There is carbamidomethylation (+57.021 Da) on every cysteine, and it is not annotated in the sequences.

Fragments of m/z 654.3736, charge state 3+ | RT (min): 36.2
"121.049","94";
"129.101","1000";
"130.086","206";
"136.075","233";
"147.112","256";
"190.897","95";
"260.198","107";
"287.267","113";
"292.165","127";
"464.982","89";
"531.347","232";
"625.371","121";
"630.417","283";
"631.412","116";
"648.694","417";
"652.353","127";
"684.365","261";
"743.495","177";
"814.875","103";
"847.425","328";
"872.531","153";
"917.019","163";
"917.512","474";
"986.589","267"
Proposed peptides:
1. KAQEAGVYKNEIVGITIK: high
Modified residues: none | Monoisotopic mass: 1960.0993 Da | Precursor mass error: -0.2 ppm | Explained intensity: 76% | Backbone bonds with an ion: 10 of 17 | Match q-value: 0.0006 | Protein match: 3-ketoacyl-CoA thiolase, mitochondrial (acaa-2, O45552) | Species: Caenorhabditis elegans | Residues the ladder does not order: A2-V7, G14-T16
Labelled peaks:
y1-H2O: 129.101
y1-NH3: 130.086
immonium Y: 136.075
y1: 147.112
y2: 260.198
int. YK: 292.165
y5: 531.347
y6: 630.417
p-NH3³⁺: 648.694
b7: 684.365
y7: 743.495
b8: 847.425
y8: 872.531
y17²⁺: 917.019
y9: 986.589

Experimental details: The sample originates from Caenorhabditis elegans. Digestion was done with trypsin. The instrument was Orbitrap Exploris 480, and the fragmentation method was HCD.